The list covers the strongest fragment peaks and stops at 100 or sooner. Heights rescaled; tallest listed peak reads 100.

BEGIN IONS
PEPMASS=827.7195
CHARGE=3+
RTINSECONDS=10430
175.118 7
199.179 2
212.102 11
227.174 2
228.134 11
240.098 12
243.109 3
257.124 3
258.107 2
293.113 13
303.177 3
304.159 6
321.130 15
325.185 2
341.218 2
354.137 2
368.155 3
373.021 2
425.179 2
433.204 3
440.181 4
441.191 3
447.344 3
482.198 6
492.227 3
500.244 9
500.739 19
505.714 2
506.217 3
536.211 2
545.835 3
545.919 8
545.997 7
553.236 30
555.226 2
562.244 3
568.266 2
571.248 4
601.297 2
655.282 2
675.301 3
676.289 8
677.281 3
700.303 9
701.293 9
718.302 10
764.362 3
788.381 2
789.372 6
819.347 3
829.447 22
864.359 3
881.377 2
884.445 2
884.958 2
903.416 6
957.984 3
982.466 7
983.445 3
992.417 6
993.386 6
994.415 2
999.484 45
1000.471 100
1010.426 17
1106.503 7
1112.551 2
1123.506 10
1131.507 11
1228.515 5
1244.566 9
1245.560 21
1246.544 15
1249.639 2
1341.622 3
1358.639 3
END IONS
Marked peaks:
* 175.118 = y1
* 304.159 = y2
* 433.204 = y3
* 562.244 = y4
* 676.289 = y5
* 789.372 = y6
* 903.416 = y7
* 1000.471 = y8
* 500.739 = y8 2+
* 1131.507 = y9
* 1245.560 = y10
* 1358.639 = y11
* 258.107 = b2
* 571.248 = b5
* 881.377 = b7
* 1010.426 = b8
* 1123.506 = b9
* 982.466 = y8-H2O
* 983.445 = y8-NH3
* 492.227 = y8-NH3 2+
* 1228.515 = y10-NH3
* 1341.622 = y11-NH3
* 240.098 = b2-H2O
* 368.155 = b3-H2O
* 482.198 = b4-H2O
* 553.236 = b5-H2O
* 700.303 = b6-H2O
* 701.293 = b6-NH3
* 864.359 = b7-NH3
* 992.417 = b8-H2O
* 993.386 = b8-NH3
* 199.179 = internal IL-CO
* 212.102 = internal PN
* 227.174 = internal IL
* 228.134 = internal LN
* 243.109 = internal QN
* 257.124 = internal QQ
* 293.113 = internal YE
* 325.185 = internal PNL
* 341.218 = internal ILN
* 440.181 = internal FYE
Putative peptide: EQQNAFYEILNMPNLNEEQ(+0.98)R (very high)
Modifications: deamidation on Q19 | Elemental formula: C106H161N29O38S | Calculated monoisotopic mass: 2480.1278 Da | Precursor mass error: +3.6 ppm | Organism: Staphylococcus aureus | Stretches of unproven order: E1-Q2, Q3-A5, F6-Y7

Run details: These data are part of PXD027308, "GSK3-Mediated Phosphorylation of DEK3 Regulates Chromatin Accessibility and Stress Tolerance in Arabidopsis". The sample was taken from Arabidopsis thaliana. Sample details: material: seedling nuclei; time: 10 days old; treatment: GFP immunoprecipitation; extract: anti-GFP pull-down of cross-linked nuclear extract. The protein sample was treated with trypsin for digestion. Fragmentation was carried out by HCD, with Q Exactive as the instrument.